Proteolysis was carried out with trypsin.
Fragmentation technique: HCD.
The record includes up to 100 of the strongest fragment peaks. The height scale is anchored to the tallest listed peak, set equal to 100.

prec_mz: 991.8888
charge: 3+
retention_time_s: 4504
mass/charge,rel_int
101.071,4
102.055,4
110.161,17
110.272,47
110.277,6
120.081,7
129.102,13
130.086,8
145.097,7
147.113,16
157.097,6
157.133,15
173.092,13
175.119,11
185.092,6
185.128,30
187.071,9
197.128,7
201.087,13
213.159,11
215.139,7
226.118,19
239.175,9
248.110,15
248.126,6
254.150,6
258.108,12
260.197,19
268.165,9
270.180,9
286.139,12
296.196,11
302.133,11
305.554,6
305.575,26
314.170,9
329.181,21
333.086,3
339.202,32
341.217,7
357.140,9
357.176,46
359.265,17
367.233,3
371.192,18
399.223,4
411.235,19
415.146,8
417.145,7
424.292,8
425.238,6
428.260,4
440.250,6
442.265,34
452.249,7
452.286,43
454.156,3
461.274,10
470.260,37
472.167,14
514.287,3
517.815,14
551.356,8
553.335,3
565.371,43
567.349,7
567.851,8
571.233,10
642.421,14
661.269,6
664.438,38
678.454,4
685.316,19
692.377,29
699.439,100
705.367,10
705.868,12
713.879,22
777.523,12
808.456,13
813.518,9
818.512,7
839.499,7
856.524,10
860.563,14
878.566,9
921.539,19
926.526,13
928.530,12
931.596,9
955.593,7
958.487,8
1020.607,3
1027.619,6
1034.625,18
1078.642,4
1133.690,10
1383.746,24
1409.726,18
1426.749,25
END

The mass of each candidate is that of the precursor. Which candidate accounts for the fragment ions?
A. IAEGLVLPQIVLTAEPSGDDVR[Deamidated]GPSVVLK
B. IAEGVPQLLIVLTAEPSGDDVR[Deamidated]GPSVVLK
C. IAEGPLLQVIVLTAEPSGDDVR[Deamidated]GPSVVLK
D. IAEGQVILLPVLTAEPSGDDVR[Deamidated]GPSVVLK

B, namely IAEGVPQLLIVLTAEPSGDDVR[Deamidated]GPSVVLK.

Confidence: probable
What each peak is: y1 at 147.113 | y2 at 260.197 | y3 at 359.265 | y6 at 642.421 | y7 at 699.439 | y8 at 856.524 | y9 at 955.593 | y14 at 1426.749 | y14^2 at 713.879 | b2 at 185.128 | b3 at 314.170 | b4 at 371.192 | b5 at 470.260 | b8 at 808.456 | b9 at 921.539 | b10 at 1034.625 | b11 at 1133.690 | y1-H2O at 129.102 | y1-NH3 at 130.086 | y7-H2O^2 at 341.217 | y8-NH3 at 839.499 | y14-NH3 at 1409.726 | y14-NH3^2 at 705.367 | b5-H2O at 452.249 | a2 at 157.133 | a5 at 442.265 | internal-GVP at 254.150 | internal-AEG at 258.108 | internal-EGV at 286.139 | internal-TAE at 302.133 | internal-PQL at 339.202 | internal-PSGD at 357.140 | internal-AEGV at 357.176 | internal-VR[Deamidated]GP at 411.235 | internal-PQLL at 452.286 | internal-PSGDD at 472.167 | internal-PQLLI at 565.371 | internal-PSGDDV at 571.233 | internal-PQLLIV at 664.438 | imm. Q at 101.071 | imm. E at 102.055 | y14-NH3^2 isotope at 705.868